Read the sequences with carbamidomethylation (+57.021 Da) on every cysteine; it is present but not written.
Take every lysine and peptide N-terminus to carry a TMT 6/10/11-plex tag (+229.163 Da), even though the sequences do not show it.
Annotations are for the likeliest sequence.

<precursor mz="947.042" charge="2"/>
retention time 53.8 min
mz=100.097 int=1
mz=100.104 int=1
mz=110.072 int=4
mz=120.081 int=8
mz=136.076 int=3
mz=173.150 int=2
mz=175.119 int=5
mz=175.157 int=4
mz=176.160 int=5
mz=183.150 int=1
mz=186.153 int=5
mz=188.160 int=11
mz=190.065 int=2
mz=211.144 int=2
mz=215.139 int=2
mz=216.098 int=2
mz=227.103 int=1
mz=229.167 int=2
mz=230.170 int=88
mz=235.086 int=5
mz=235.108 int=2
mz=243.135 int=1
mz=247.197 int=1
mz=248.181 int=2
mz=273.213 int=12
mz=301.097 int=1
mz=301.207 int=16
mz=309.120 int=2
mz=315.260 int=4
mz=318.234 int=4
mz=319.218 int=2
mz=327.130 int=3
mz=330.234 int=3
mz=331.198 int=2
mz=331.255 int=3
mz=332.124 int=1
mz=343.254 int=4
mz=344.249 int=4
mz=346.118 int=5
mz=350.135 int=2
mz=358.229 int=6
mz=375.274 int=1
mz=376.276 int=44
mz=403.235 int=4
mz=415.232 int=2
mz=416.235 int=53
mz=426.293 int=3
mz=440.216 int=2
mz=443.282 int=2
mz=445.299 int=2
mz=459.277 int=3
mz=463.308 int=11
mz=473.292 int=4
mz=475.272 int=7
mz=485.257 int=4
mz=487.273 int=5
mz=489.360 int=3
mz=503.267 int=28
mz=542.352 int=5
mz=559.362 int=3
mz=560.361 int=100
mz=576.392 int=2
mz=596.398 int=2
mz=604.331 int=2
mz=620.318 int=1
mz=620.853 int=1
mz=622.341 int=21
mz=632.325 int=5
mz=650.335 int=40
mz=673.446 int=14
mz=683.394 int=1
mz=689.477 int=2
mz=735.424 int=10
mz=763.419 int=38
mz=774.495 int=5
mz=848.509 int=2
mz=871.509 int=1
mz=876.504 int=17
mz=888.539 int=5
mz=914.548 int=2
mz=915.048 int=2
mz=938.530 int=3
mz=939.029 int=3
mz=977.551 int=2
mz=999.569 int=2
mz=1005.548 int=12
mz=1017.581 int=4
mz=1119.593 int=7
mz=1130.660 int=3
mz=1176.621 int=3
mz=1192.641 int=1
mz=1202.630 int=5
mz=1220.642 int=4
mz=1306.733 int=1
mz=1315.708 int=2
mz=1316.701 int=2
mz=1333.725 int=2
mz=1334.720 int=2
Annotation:
imm(F)	120.08
internal LP-CO	183.15
internal LP	211.14
internal TL	215.14
internal NT	216.10
intact tag	230.17
internal SF	235.11
internal LE	243.14
a1	273.21
b1	301.21
internal DSF-H2O	332.12
internal DSF	350.14
y1	376.28
b2	416.24
y2-H2O	445.30
y2	463.31
a3	475.27
b3-H2O	485.26
b3	503.27
y3-H2O	542.35
y3	560.36
a4	622.34
b4-H2O	632.33
b4	650.34
y4	673.45
a5	735.42
b5	763.42
y5	774.50
a6	848.51
y6-NH3	871.51
b6	876.50
y6	888.54
p-NH3++	938.53
p-NH3++ isotope	939.03
a7	977.55
y7-H2O	999.57
b7	1005.55
y7	1017.58
b8	1119.59
y8	1130.66
a9	1192.64
b9-H2O	1202.63
b9	1220.64
b10-H2O	1315.71
b10-NH3	1316.70
b10	1333.73
b10 isotope	1334.72
Best candidate: ADSFLLENTLPSK (very high, 99%)
Chemical formula: C80[13C]8H143N17[15N]2O26; Monoisotopic mass: 1892.0661 Da; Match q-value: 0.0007; Protein match: Complement C5 (C5, P06684); Position in protein: 1175-1187; Order not shown by the fragments: none

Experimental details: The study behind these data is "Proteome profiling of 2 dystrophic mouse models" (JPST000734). The biological material was derived from Mus musculus. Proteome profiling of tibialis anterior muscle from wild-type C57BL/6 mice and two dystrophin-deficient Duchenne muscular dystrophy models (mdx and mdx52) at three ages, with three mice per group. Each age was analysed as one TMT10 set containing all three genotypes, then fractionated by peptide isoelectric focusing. Conditions of this sample: strain: C57BL/6 background; material: tibialis anterior muscle; health: mixed: healthy and Duchenne muscular dystrophy models; time: 80 weeks of age; multiplexed genotypes: wild type, mdx, mdx52 (3 mice each); fraction: IEF fraction 35. Enzymatic digestion was performed using trypsin. Tandem mass spectra were obtained on Q Exactive by means of HCD fragmentation.